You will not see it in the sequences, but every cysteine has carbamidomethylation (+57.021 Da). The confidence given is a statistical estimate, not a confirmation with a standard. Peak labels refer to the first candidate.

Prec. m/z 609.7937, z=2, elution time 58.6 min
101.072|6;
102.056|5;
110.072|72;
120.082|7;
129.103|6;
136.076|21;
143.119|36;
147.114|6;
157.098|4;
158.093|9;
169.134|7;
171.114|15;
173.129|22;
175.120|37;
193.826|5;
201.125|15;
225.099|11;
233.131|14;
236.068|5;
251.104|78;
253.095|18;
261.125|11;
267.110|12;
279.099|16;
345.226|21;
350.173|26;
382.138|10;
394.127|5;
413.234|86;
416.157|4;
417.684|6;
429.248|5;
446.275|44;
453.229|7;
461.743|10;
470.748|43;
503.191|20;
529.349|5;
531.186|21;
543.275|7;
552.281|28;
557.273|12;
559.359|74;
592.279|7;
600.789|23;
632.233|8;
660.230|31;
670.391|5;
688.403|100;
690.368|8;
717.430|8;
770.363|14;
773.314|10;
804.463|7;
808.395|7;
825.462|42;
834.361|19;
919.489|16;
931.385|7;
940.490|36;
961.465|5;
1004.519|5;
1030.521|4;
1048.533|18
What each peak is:
ion	m/z
y1	175.120
y3	345.226
y4	446.275
y5	559.359
y6	688.403
y7	825.462
y7++	413.234
y8	940.490
y8++	470.748
y9++	552.281
b2	279.099
b3	394.127
b4	531.186
b5	660.230
b6	773.314
b8	931.385
y1-NH3	158.093
y4-NH3	429.248
y6-H2O	670.391
y8-H2O++	461.743
y9-H2O++	543.275
a2	251.104
a4	503.191
a5	632.233
precursor-H2O++	600.789
int(GL-CO)	143.119
int(GL)	171.114
int(DH-CO)	225.099
int(DH)	253.095
int(HE)	267.110
int(DHE)	382.138
int(YDH)	416.157
immonium E	102.056
immonium H	110.072
immonium Y	136.076
Call: DYDHEITGLR
Certainty: 99%
PTMs: none; Error: +4.2 ppm; Bonds covered: 9 of 9; Protein match: Pancreatic adenocarcinoma up-regulated factor (ZG16B, Q96DA0); Protein's organism: Homo sapiens; Order not fixed by the main ion series: none

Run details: The sample was prepared from Homo sapiens. The sample: material: saliva; clinical group: healthy; fraction: 1. Spectra were acquired by HCD fragmentation.